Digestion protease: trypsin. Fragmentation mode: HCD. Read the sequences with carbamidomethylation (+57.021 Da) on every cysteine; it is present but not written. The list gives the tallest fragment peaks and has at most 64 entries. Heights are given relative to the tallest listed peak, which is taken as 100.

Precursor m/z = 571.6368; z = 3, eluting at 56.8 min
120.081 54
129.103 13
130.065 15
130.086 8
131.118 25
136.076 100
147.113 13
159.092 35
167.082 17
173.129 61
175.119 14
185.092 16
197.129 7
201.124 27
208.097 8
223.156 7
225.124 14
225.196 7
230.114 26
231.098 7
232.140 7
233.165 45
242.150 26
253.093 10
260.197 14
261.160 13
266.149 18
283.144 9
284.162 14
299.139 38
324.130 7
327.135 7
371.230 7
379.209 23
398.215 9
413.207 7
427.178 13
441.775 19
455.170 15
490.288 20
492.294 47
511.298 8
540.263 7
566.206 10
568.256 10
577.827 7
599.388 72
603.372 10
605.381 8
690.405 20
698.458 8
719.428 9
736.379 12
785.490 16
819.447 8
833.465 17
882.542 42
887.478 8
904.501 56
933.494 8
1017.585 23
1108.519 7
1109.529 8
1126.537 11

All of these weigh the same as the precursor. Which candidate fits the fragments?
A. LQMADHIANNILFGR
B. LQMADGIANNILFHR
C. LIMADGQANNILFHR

A - LQMADHIANNILFGR.

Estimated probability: 0.99
Peaks accounted for:
904.501	y8
120.081	imm. F
492.294	y4
242.150	b2
379.209	y3
1017.585	y9
833.465	y7
455.170	internal MADH
175.119	y1
225.124	b2-17
736.379	y13^2
719.428	y6
1109.529	b10 13C
605.381	y5
887.478	y8-17
232.140	y2
1108.519	b10
577.827	y10^2
324.130	internal ADH